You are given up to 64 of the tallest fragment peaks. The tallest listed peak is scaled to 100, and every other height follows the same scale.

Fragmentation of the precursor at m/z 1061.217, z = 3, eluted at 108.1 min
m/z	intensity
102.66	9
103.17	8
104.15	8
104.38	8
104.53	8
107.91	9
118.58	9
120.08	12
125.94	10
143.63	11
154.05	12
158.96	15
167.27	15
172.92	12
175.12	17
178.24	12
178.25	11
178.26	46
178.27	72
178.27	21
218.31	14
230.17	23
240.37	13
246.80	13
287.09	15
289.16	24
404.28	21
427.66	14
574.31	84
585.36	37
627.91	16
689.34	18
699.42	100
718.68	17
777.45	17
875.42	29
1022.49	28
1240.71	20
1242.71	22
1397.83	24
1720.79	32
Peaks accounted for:
120.08: immonium F
175.12: y1
289.16: y3
404.28: b1
574.31: y5
585.36: b5++
689.34: y6
699.42: b7++
875.42: y7
1022.49: y8
1397.83: b7
1720.79: y14-CH4SO
Leading candidate: [TMTpro]-VK[TMTpro]EFGIDPQNM[Oxidation]FEFWDWVGGR, probability 90%
Mods: a TMTpro tag on the N-terminus, a TMTpro tag on K2 and oxidation on M11 | Molecular formula: C136[13C]14H215N31[15N]4O39S | Intensity explained: 47% | Bonds covered: 9 of 20 | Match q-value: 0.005 | Protein: Glucose-6-phosphate isomerase (Gpi, P06745) | Precursor neutral mass: 3180.629 Da

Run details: Sample from Mus musculus. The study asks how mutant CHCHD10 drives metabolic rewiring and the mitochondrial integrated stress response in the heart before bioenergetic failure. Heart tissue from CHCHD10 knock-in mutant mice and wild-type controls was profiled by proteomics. Sample conditions: material: heart. enzyme=trypsin. Acquisition details: instrument Orbitrap Fusion Lumos, fragmentation HCD.